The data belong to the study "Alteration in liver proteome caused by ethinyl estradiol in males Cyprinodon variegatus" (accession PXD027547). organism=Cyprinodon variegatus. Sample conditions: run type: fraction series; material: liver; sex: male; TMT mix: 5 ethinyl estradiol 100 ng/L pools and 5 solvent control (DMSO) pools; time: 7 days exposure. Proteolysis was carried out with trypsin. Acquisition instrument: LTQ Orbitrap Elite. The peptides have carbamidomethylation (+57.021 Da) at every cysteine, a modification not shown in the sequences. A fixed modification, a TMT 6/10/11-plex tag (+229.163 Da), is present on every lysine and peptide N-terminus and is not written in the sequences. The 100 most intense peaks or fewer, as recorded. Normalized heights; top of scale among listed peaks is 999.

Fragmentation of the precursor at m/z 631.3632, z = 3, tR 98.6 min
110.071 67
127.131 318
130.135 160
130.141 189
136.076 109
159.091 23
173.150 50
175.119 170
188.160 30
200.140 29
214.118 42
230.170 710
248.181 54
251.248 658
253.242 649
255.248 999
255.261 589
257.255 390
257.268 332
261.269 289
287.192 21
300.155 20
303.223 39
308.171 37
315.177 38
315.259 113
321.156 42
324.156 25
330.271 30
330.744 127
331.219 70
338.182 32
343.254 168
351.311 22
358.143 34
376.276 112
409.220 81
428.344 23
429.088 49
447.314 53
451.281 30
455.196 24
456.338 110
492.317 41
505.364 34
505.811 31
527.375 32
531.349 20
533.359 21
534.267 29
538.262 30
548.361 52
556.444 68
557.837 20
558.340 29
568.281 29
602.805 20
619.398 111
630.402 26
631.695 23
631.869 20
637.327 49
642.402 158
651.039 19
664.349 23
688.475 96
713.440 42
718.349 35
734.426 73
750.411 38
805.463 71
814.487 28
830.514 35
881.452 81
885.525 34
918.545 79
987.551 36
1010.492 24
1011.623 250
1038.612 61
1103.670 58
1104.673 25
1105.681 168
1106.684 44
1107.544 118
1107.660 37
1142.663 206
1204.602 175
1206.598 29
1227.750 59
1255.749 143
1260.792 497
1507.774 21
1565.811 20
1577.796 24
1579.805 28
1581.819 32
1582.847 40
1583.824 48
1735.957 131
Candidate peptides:
#1 TKPPEMIVEAYR (0.99)
Modifications: only the fixed ones | Elemental formula: C80[13C]8H144N18[15N]2O23S | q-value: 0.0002 | Measured neutral mass: 1891.068 Da | Order not fixed by the main ion series: none
Ions assigned:
y_1	175.12
y_2	338.18
y_3	409.22
y_4	538.26
y_5	637.33
y_6	750.41
y_7	881.45
y_8	1010.49
y_9	1107.54
y_10	1204.60
y_10^2+	602.81
b_1	331.22
b_2	688.48
b_5	1011.62
b_6	1142.66
b_7	1255.75
y_2-NH3	321.16
a_1	303.22
a_7	1227.75
imm. Y	136.08
cleaved tag	230.17
reporter ion	127.13
reporter ion	130.14
reporter ion	130.14